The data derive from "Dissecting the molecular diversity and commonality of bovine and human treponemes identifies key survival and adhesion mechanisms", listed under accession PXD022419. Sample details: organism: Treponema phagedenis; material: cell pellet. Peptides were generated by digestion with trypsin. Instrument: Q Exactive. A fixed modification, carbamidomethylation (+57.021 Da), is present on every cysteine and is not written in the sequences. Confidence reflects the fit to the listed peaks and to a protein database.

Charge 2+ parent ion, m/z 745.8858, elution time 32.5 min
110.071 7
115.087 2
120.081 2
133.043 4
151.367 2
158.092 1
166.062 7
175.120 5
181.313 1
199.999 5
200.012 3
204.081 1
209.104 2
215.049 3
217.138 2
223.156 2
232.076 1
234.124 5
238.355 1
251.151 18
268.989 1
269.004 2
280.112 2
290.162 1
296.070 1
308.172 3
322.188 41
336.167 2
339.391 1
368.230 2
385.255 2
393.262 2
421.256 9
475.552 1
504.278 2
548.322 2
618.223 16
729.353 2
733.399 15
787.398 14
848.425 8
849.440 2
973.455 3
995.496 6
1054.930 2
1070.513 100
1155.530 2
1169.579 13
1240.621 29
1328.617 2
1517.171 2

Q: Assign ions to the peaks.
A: 175.120 y1+ +R | 504.278 y4+ +ELS | 787.398 y7+ +GPE | 973.455 y9+ +GE | 1070.513 y10+ +P | 1169.579 y11+ +V | 1240.621 y12+ +A | 251.151 b2+ +IH | 322.188 b3+ +A | 421.256 b4+ +V | 158.092 y1-NH3+ | 223.156 a2+ | 393.262 a4+ | 209.104 internal HA | 308.172 internal HAV | 110.071 H immonium

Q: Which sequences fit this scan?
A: IHAVPGEGPEELSR (confidence 99%)
Looks chimeric with: ACGGEHHCTACFDGQYPIR, charge 3, m/z 745.98; its peaks: 232.076 b2+ | 385.255 y3+ | 548.322 y4+ | 733.399 y6+ | 848.425 y7+ | 995.496 y8+ | 1155.530 y9+